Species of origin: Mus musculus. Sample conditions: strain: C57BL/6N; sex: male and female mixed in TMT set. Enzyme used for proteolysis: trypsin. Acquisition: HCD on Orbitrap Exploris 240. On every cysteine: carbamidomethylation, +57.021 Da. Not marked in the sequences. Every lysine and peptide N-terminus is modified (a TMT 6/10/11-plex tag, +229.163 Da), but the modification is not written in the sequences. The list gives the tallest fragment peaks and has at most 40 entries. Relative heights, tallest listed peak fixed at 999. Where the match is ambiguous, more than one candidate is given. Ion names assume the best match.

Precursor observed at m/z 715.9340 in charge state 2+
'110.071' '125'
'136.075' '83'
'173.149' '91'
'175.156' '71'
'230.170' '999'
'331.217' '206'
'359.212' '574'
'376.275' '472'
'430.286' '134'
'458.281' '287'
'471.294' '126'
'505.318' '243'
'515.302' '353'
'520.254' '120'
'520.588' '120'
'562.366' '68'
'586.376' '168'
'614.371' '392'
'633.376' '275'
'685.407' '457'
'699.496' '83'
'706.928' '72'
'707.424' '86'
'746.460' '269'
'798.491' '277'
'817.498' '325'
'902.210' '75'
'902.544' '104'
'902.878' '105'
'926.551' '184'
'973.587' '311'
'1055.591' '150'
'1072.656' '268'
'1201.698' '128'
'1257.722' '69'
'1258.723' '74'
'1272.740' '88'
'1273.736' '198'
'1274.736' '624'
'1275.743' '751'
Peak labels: cleaved tag at 230.170, a1 at 331.217, b1 at 359.212, y1 at 376.275, a2 at 430.286, b2 at 458.281, y2 at 505.318, b3 at 515.302, a4 at 586.376, b4 at 614.371, y3 at 633.376, b5 at 685.407, precursor-18^2 at 706.928, precursor-17^2 at 707.424, y4 at 746.460, b6 at 798.491, y5 at 817.498, b7 at 926.551, y7 at 973.587, b8 at 1055.591, y8 at 1072.656
Best match: EVGVALQEK 99%
Modifications: only the fixed ones
Chemical formula: C58[13C]8H113N13[15N]2O19
Theoretical neutral mass: 1429.8546 Da
Precursor mass error: -0.8 ppm
Share of listed intensity explained: 68%
Measured neutral mass: 1429.853 Da
Residues whose order the peaks leave open: none